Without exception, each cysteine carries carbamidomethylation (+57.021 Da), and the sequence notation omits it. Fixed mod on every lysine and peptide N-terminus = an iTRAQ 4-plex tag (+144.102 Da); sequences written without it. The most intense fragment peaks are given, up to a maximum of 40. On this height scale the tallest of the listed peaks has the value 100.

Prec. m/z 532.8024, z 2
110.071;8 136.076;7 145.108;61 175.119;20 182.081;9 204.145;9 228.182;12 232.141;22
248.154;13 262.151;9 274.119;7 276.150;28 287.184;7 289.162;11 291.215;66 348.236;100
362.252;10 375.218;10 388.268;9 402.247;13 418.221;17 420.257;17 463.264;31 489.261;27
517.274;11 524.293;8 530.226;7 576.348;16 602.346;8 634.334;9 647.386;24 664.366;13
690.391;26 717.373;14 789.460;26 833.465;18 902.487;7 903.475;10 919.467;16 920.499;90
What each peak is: y1 (291.215) | y2 (348.236) | y3 (463.264) | y4 (576.348) | y5 (690.391) | y6 (789.460) | b1 (276.150) | b2 (375.218) | b3 (489.261) | b4 (602.346) | b5 (717.373) | a1 (248.154) | precursor-NH3^2+ (524.293) | intact tag (145.108)
ID: MVNIDGK
Estimated probability: 99%
Modifications: only the fixed ones; Chemical formula: C40[13C]6H81N11[15N]2O13S; Monoisotopic mass: 1063.5940 Da; Explained intensity: 53%; Backbone bonds with an ion: 6 of 6; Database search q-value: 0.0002; Protein's organism: Mus musculus; Precursor neutral mass: 1063.590 Da; Residues whose order the peaks leave open: none

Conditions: Source species: Mus musculus. Sample conditions: material: sperm; itraq mix: Cmtm4 knockout and wild type. Digestion enzyme: trypsin. Instrument of acquisition: Q Exactive.